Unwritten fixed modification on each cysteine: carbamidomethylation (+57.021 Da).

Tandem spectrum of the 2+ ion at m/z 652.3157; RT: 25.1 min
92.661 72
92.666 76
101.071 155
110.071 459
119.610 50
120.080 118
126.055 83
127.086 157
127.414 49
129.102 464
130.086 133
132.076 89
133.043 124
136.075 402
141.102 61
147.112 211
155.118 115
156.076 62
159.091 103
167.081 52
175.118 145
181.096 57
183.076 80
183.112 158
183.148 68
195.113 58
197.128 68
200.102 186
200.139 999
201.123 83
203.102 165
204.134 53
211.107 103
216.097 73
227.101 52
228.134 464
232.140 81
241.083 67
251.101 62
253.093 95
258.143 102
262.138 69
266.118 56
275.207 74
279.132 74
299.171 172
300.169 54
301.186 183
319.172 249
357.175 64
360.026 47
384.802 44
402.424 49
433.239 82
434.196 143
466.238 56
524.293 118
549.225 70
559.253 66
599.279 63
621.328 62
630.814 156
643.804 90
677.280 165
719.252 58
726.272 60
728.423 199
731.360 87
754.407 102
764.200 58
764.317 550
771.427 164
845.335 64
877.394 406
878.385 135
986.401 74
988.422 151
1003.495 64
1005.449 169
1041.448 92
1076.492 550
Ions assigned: y1 (175.118), y2 (232.140), y3 (319.172), y4 (434.196), y5 (549.225), y6 (677.280), y7 (764.317), y8 (877.394), y9 (1005.449), y10 (1076.492), b2 (228.134), b3 (299.171), y9-17 (988.422), b2-17 (211.107), a2 (200.139), precursor-17(2+) (643.804), imm. Q (101.071)
Leading candidate: NIAQLSQDDSGR
Confidence: confident, 99%
Modified residues: none; Chemical formula: C51H86N18O22; Monoisotopic mass: 1302.6164 Da; Precursor mass error: +0.3 ppm; Share of listed intensity explained: 41%; Backbone bonds with an ion: 10 of 11; From protein: Polymeric immunoglobulin receptor (PIGR, P01833); Residues: 96-107; Species: Homo sapiens; Order not shown by the fragments: N1-I2

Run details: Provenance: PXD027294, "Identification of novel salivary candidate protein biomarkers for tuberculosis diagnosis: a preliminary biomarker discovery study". Species of origin: Homo sapiens. Recorded for this sample: material: saliva. The enzyme used for digestion was trypsin. These are HCD spectra acquired on Q Exactive.